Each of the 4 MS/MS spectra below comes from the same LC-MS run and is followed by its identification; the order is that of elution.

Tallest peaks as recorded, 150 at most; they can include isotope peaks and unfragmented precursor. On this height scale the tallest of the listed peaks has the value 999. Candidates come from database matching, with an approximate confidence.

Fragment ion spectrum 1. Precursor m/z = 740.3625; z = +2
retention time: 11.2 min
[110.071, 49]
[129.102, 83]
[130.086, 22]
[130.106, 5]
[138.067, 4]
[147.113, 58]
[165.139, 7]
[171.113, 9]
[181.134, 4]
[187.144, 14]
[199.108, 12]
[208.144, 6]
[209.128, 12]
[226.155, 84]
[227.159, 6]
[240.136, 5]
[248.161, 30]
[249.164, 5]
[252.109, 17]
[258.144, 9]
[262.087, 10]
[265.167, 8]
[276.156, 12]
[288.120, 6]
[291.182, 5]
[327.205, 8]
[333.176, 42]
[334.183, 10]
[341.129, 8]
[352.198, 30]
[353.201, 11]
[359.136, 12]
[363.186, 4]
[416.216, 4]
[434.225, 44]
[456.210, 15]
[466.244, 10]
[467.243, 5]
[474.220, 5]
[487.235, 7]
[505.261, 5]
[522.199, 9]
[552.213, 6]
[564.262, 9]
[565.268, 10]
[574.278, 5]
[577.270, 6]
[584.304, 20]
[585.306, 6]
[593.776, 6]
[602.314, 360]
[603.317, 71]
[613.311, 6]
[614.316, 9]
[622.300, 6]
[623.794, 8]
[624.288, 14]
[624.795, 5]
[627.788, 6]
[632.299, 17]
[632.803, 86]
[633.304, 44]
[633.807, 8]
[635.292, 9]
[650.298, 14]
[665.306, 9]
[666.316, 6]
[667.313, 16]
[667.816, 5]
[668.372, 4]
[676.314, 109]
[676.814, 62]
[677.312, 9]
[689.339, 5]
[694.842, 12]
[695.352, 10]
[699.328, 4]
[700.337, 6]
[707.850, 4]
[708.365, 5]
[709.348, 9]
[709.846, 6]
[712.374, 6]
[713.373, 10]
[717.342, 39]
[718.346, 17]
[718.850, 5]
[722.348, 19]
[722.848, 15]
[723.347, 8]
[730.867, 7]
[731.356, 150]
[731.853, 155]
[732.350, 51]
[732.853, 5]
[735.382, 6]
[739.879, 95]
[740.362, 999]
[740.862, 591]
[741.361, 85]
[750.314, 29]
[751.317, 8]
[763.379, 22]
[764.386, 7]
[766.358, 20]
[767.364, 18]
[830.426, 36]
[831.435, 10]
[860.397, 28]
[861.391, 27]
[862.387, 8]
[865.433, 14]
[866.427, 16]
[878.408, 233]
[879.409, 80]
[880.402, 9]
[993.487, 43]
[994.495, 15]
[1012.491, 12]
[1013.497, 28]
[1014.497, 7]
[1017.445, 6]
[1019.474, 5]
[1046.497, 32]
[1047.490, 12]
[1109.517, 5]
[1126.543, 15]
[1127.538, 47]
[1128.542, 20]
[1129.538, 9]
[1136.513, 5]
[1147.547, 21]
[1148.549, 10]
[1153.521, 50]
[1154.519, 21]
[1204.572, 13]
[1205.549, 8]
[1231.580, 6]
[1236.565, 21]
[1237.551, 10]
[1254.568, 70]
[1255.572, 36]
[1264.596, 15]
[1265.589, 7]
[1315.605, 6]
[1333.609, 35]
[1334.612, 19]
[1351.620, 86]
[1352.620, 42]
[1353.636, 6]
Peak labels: y1-H2O at 129.10; y1-NH3 at 130.09; y1-H2O isotope at 130.11; y1 at 147.11; internal-PT-CO at 171.11; internal-PT at 199.11; b2-H2O at 208.14; b2-NH3 at 209.13; b2 at 226.16; b2 isotope at 227.16; y2-H2O at 258.14; internal-TC[Carbamidomethyl] at 262.09; y2 at 276.16; internal-TGE at 288.12; b3 at 327.21; y3 at 333.18; internal-PTC[Carbamidomethyl]-H2O at 341.13; internal-PTC[Carbamidomethyl] at 359.14; y4-H2O at 416.22; y4 at 434.23; internal-PATGE at 456.21; b4 at 487.24; y5 at 505.26; internal-PTC[Carbamidomethyl]Y at 522.20; internal-C[Carbamidomethyl]YLD at 552.21; b10-H2O++ at 565.27; b10++ at 574.28; y10++ at 577.27; y6-H2O at 584.30; y6-H2O isotope at 585.31; b11-H2O++ at 593.78; y6 at 602.31; y6 isotope at 603.32; a5 at 622.30; y11++ at 627.79; b5 at 650.30; b12++ at 667.31; b12++ isotope at 667.82; y12++ at 676.31; y12++ isotope at 676.81; y12++ 2nd isotope at 677.31; y7-H2O at 699.33; y7 at 717.34; y7 isotope at 718.35; precursor-H2O++ at 731.36; precursor-NH3++ at 731.85; precursor-NH3++ isotope at 732.35; precursor-NH3++ 2nd isotope at 732.85; a6 at 735.38; precursor++ at 740.36; precursor++ isotope at 740.86; precursor++ 2nd isotope at 741.36; internal-PTC[Carbamidomethyl]YLD at 750.31; internal-PTC[Carbamidomethyl]YLD isotope at 751.32; b6 at 763.38; b6 isotope at 764.39; y8 at 830.43; y8 isotope at 831.44; b7-H2O at 860.40; b7 at 878.41; b7 isotope at 879.41; y9 at 993.49; y9 isotope at 994.50; b9 at 1046.50; b10 at 1147.55; b10 isotope at 1148.55; y10 at 1153.52; y10 isotope at 1154.52; b11 at 1204.57; y11-H2O at 1236.57; y11-NH3 at 1237.55; y11 at 1254.57; y11 isotope at 1255.57; b12-H2O at 1315.61; b12 at 1333.61; b12 isotope at 1334.61; y12 at 1351.62; y12 isotope at 1352.62
Proposed peptide: KPTC[Carbamidomethyl]YLDPATGEK, probability 99%
Cleavages seen: 12 of 12
Probable second peptide in the scan: TLHNFVTTSNDTK (2+), giving y2 at 248.16; b3 at 352.20; y3 at 363.19; b4 at 466.24; y5 at 564.26; b5 at 613.31; y6 at 665.31; b6 at 712.37; y7 at 766.36; y9 at 1012.49; y10 at 1126.54

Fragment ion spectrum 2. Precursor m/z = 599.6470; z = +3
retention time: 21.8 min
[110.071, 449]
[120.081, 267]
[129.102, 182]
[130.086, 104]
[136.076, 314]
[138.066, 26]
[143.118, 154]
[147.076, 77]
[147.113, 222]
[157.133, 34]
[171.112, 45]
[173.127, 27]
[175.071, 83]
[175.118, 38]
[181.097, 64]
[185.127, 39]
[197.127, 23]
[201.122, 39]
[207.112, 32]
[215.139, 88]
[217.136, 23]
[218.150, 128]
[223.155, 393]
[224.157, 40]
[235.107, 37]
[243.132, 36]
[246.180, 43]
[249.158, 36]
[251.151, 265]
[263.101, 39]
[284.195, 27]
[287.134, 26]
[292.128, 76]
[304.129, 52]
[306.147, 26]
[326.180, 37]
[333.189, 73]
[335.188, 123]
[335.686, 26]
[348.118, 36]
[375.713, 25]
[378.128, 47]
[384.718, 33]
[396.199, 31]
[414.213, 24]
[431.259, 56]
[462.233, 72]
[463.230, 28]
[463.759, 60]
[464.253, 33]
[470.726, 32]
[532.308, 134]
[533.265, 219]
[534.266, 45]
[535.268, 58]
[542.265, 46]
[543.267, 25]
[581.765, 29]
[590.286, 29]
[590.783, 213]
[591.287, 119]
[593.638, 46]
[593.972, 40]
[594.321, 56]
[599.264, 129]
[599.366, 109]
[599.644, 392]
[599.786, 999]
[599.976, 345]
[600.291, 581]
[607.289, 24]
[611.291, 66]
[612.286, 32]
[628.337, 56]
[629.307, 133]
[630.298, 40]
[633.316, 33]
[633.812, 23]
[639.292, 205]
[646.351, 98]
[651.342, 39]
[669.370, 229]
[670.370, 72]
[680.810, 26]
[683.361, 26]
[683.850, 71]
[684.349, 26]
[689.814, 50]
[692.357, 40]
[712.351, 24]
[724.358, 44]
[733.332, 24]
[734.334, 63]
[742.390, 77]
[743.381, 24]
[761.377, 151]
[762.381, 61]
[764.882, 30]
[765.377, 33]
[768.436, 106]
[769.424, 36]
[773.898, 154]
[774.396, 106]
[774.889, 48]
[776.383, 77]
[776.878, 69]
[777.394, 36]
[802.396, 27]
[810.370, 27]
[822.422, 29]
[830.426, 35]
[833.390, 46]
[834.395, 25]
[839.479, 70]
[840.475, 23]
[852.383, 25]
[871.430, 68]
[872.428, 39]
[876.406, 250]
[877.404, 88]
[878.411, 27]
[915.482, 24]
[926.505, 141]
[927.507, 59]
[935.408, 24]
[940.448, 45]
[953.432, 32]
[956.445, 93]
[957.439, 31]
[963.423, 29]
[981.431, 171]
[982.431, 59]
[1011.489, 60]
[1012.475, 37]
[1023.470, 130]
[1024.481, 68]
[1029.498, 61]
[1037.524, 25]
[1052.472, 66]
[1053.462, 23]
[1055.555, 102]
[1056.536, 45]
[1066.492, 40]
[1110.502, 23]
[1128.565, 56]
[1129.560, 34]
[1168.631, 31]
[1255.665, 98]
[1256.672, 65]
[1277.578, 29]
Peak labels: imm(H) at 110.07; y1-H2O at 129.10; y1-NH3 at 130.09; imm(Y) at 136.08; internal-AV-CO at 143.12; y1 at 147.11; internal-AV at 171.11; internal-SL-CO at 173.13; internal-SL at 201.12; internal-LE-CO at 215.14; a2 at 223.16; a2 isotope at 224.16; internal-LE at 243.13; y2 at 246.18; b2 at 251.15; internal-TGQ at 287.13; internal-YQ at 292.13; b5-H2O++ at 306.15; y6-H2O++ at 326.18; y6++ at 335.19; y7-H2O++ at 375.71; y7++ at 384.72; b3-H2O at 396.20; b3 at 414.21; y4 at 431.26; y9++ at 463.76; b8-H2O++ at 470.73; y5 at 532.31; b4 at 542.27; b4 isotope at 543.27; precursor-H2O+++ at 593.64; precursor-H2O+++ isotope at 593.97; precursor+++ at 599.64; precursor+++ isotope at 599.98; b5-H2O at 611.29; b5-NH3 at 612.29; y12++ at 628.34; b5 at 629.31; b11++ at 633.32; b11++ isotope at 633.81; y6 at 669.37; y6 isotope at 670.37; y13-H2O++ at 683.36; b12++ at 683.85; b12++ isotope at 684.35; y13++ at 692.36; b13++ at 712.35; b6 at 742.39; y14-H2O++ at 764.88; y14-NH3++ at 765.38; y7 at 768.44; y14++ at 773.90; y14++ isotope at 774.40; b14++ at 776.38; b14++ isotope at 776.88; y15++ at 830.43; y8 at 839.48; b7 at 871.43; b7 isotope at 872.43; y9 at 926.51; y9 isotope at 927.51; b8-H2O at 940.45; b9-H2O at 1011.49; b9-NH3 at 1012.48; b9 at 1029.50; y10-H2O at 1037.52; y10 at 1055.56; b10 at 1128.57; b10 isotope at 1129.56; y11 at 1168.63; y12 at 1255.67; y12 isotope at 1256.67
Proposed peptide: HIYQSLESAVHTGQVK, probability 99%
Cleavages seen: 15 of 15 | Protein's organism: Scophthalmus maximus
Probable second peptide in the scan: SSFDDLAEGTR (2+), giving b2 at 175.07; y1 at 175.12; y3 at 333.19; y4 at 462.23; y5 at 533.27; y6 at 646.35; y7 at 761.38; y8 at 876.41; y9 at 1023.47; y10 at 1110.50

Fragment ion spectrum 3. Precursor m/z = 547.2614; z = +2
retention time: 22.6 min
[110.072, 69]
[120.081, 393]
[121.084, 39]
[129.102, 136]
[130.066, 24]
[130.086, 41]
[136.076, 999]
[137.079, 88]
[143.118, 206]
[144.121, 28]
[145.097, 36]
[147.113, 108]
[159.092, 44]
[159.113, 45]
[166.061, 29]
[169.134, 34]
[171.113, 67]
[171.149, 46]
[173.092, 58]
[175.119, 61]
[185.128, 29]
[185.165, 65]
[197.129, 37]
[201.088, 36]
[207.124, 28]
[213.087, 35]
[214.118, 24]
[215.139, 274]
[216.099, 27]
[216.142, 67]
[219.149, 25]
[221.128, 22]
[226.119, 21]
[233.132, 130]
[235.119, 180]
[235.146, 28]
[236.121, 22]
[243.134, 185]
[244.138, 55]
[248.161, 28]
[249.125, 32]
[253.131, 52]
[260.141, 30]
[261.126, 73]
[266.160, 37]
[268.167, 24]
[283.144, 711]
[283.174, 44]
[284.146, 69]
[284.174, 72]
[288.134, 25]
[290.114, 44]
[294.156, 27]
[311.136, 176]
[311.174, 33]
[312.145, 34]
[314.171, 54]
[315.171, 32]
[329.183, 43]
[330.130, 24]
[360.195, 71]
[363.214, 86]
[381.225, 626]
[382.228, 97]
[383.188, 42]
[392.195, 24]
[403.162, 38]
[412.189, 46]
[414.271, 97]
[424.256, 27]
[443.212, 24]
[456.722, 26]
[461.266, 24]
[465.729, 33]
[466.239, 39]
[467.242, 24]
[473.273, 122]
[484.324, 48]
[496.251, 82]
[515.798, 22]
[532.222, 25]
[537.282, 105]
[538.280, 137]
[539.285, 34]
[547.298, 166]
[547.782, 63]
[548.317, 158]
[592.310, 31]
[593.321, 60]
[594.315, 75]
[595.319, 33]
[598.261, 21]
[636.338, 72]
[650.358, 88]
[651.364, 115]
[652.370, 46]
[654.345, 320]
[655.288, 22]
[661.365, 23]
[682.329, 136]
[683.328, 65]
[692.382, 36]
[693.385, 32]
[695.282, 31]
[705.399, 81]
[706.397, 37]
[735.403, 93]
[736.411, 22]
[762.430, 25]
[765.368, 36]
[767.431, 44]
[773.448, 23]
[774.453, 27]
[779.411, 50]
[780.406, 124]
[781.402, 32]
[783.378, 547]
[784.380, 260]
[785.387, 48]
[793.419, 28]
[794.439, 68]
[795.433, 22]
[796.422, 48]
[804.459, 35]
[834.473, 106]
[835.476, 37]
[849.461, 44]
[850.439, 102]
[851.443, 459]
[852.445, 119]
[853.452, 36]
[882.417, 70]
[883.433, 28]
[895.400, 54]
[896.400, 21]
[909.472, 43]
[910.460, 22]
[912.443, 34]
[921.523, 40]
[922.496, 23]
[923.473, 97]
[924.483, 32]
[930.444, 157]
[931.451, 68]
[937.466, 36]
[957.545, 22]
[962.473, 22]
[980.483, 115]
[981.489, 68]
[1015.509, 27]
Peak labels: imm(H) at 110.07; imm(F) at 120.08; imm(F) isotope at 121.08; y1-H2O at 129.10; y1-NH3 at 130.09; imm(Y) at 136.08; imm(Y) isotope at 137.08; y1 at 147.11; imm(W) at 159.09; internal-PH-CO at 207.12; internal-DP at 213.09; internal-FT-CO at 221.13; internal-PH at 235.12; internal-PH isotope at 236.12; internal-FT at 249.13; internal-TW-CO at 260.14; y2-H2O at 266.16; a2 at 283.14; a2 isotope at 284.15; y2 at 284.17; internal-TW at 288.13; b2 at 311.14; y3-H2O at 363.21; y3 at 381.23; y3 isotope at 382.23; y6-H2O++ at 383.19; y6++ at 392.20; internal-TWD at 403.16; b3 at 412.19; y7-H2O++ at 456.72; y7++ at 465.73; y4 at 496.25; b4 at 598.26; y5 at 682.33; y5 isotope at 683.33; b5-H2O at 695.28; y6-H2O at 765.37; y6 at 783.38; y6 isotope at 784.38; y6 2nd isotope at 785.39; y7-H2O at 912.44; y7 at 930.44; y7 isotope at 931.45
Proposed peptide: YFTWDPHK, probability 99%
Cleavages seen: 7 of 7
Probable second peptide in the scan: LEAEIAQYR (2+), giving y1 at 175.12; b2 at 243.13; b3 at 314.17; b4 at 443.21; y3 at 466.24; y4 at 537.28; y5 at 650.36; y7 at 850.44

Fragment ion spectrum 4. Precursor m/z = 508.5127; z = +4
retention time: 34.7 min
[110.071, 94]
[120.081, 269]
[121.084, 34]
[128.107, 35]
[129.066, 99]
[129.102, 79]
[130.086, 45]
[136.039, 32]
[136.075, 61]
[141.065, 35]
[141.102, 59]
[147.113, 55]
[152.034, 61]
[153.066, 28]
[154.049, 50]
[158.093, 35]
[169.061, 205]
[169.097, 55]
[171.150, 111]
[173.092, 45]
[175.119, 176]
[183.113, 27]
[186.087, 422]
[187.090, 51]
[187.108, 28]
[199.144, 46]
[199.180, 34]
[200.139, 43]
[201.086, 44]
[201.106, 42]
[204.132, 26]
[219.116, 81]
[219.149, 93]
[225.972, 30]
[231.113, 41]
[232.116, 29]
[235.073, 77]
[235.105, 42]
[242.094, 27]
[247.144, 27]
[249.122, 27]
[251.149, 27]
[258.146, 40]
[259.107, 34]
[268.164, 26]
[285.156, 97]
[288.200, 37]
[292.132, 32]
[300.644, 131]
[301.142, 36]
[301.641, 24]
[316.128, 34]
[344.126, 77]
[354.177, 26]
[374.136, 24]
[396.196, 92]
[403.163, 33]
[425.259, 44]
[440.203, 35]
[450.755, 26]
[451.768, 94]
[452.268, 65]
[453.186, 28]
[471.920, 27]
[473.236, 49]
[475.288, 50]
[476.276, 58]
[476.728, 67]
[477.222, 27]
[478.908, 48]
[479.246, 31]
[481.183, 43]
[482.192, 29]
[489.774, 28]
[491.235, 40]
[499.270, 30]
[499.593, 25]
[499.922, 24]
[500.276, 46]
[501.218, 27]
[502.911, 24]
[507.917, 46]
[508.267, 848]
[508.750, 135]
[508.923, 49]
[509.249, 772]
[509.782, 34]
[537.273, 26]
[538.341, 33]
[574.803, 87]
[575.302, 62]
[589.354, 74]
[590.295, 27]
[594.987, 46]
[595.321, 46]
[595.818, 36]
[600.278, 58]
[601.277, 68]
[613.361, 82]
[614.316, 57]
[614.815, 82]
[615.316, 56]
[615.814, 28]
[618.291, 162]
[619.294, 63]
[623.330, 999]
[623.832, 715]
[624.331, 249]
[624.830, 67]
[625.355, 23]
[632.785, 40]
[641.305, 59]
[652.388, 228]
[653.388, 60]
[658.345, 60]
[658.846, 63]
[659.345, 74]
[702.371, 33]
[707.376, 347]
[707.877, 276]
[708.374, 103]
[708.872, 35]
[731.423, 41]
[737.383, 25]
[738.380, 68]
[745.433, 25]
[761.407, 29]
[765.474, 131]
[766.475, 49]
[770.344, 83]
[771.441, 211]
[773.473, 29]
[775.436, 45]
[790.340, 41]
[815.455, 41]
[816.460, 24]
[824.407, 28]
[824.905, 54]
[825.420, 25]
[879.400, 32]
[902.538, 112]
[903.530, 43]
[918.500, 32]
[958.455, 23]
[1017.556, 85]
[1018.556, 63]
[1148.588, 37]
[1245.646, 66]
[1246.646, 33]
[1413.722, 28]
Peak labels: imm(H) at 110.07; internal-PA-CO at 141.10; a2 at 158.09; b2-NH3 at 169.06; internal-PA at 169.10; internal-VV-CO at 171.15; y1 at 175.12; b2 at 186.09; b2 isotope at 187.09; internal-VS at 187.11; internal-VV at 199.14; internal-SM[Oxidation] at 235.07; internal-HI at 251.15; b3 at 285.16; y2 at 288.20; internal-PMD at 344.13; internal-SM[Oxidation]PA at 403.16; y3 at 425.26; y7++ at 451.77; y7++ isotope at 452.27; y12+++ at 471.92; internal-PMDH at 481.18; y8-H2O++ at 500.28; y4 at 538.34; y9++ at 574.80; y9++ isotope at 575.30; a6 at 590.30; b6-H2O at 600.28; y10-H2O++ at 614.32; y10-NH3++ at 614.82; y10-NH3++ isotope at 615.32; y10-NH3++ 2nd isotope at 615.81; b6 at 618.29; b6 isotope at 619.29; y10++ at 623.33; y10++ isotope at 623.83; y10++ 2nd isotope at 624.33; y10++ 3rd isotope at 624.83; y5 at 652.39; y5 isotope at 653.39; y11++ at 658.85; y11++ isotope at 659.35; y12++ at 707.38; y12++ isotope at 707.88; y12++ 2nd isotope at 708.37; y12++ 3rd isotope at 708.87; y6 at 765.47; y6 isotope at 766.48; y14++ at 824.41; y14++ isotope at 824.91; y7 at 902.54; y8 at 1017.56; y8 isotope at 1018.56; y9 at 1148.59; y10 at 1245.65; y10 isotope at 1246.65; y12 at 1413.72
Proposed peptide: GQVVSM[Oxidation]PAPMDHINLHIR, probability 99%
Cleavages seen: 15 of 17

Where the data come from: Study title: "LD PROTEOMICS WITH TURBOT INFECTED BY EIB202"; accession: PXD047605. Species of origin: Scophthalmus maximus. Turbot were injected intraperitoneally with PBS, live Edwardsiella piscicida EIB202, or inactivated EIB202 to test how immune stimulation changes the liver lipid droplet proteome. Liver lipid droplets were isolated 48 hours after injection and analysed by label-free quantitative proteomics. Sample details: material: liver lipid droplets; time: 48 hours post-injection; treatment: PBS injection (control). For digestion, trypsin was used. Acquisition details: instrument Q Exactive HF, fragmentation HCD.